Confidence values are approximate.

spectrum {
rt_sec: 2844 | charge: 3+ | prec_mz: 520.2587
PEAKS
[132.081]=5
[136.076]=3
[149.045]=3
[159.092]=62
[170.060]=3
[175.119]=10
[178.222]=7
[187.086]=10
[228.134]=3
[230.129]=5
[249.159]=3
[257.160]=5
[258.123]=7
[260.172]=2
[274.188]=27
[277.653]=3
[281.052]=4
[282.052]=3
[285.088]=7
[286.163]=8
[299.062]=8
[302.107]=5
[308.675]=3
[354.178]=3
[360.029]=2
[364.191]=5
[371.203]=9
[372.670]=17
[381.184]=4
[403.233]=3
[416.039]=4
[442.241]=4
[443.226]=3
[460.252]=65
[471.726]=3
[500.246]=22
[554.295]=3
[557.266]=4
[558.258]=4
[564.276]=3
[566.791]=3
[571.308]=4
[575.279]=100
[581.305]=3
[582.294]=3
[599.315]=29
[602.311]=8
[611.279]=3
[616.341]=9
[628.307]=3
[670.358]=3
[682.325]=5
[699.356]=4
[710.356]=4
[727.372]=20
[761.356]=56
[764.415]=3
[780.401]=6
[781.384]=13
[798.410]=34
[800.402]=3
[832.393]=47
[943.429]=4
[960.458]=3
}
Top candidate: K(+114.04)QEVQAWDGEVR
Est. probability: 0.99
Lower-ranked matches: none found
Modified residues: a diglycine remnant of ubiquitin on K1; Molecular formula: C66H103N21O23; Monoisotopic mass: 1557.7536 Da; Mass error: +0.5 ppm; Explained intensity: 80%; Protein: Ubiquitin carboxyl-terminal hydrolase 5 (USP5, P45974); Position in protein: 163-174; Neutral mass: 1557.754 Da
Fragment assignments:
  575.279 y(5)
  460.252 y(4)
  159.092 imm. W
  761.356 y(6)
  832.393 y(7)
  798.410 b(6)
  599.315 b(4)
  274.188 y(2)
  500.246 b(3)
  727.372 b(5)
  372.670 y(6)-NH3++
  781.384 b(6)-NH3
  175.119 y(1)
  371.203 b(2)
  258.123 int AW
  780.401 b(6)-H2O
  364.191 b(5)++
  257.160 y(2)-NH3
  230.129 int AW-CO
  558.258 y(5)-NH3
  557.266 y(5)-H2O
  943.429 y(8)-NH3
  442.241 y(4)-H2O
  381.184 y(6)++
  581.305 b(4)-H2O
  354.178 b(2)-NH3
  960.458 y(8)
  582.294 b(4)-NH3
  471.726 y(8)-H2O++
  228.134 int VQ
  403.233 y(3)
  443.226 y(4)-NH3

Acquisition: Derived from Homo sapiens. Experimental condition: strain: HEK293T; material: cells; genotype: mysterin RING finger mutant (H4014N) overexpression; extract: K-ε-GG ubiquitin remnant peptide enrichment. Cleavage enzyme: trypsin. Fragmentation: HCD; instrument: Orbitrap Fusion Lumos.